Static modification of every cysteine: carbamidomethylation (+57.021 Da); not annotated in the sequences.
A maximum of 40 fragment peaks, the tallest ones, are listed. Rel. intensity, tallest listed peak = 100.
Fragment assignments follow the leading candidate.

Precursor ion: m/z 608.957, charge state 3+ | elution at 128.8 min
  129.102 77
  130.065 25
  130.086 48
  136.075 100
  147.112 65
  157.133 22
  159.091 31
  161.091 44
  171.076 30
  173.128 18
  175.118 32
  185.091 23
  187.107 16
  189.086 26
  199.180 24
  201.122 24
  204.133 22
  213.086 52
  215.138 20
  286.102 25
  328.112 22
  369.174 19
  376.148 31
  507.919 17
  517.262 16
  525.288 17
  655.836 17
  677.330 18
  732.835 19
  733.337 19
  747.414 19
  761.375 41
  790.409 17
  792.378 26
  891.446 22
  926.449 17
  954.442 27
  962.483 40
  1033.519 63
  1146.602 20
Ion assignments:
mz,ion
129.102,y1-18
130.086,y1-17
136.075,imm. Y
147.112,y1
159.091,imm. W
161.091,a2
171.076,b2-18
185.091,int(DP-28)
187.107,y2-17
189.086,b2
204.133,y2
213.086,int(DP)
286.102,b3-18
328.112,int(DPD)
376.148,int(PDY)
507.919,y13^3
517.262,y9^2
761.375,y13^2
792.378,y6
891.446,y7
962.483,y8
1033.519,y9
1146.602,y10
Possible peptides:
1) TSDPDYLAAVDRWMGK (99%)
Formula: C80H121N21O26S | Theoretical neutral mass: 1823.8512 Da | Share of listed intensity explained: 71% | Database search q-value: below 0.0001 | Species: Sparus aurata | Order taken from the database: T1-S2, P4-Y6, D11-M14

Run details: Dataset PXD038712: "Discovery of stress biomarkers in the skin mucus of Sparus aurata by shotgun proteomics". The sample originates from Sparus aurata. Digestion: trypsin. Instrument for these spectra: Q Exactive.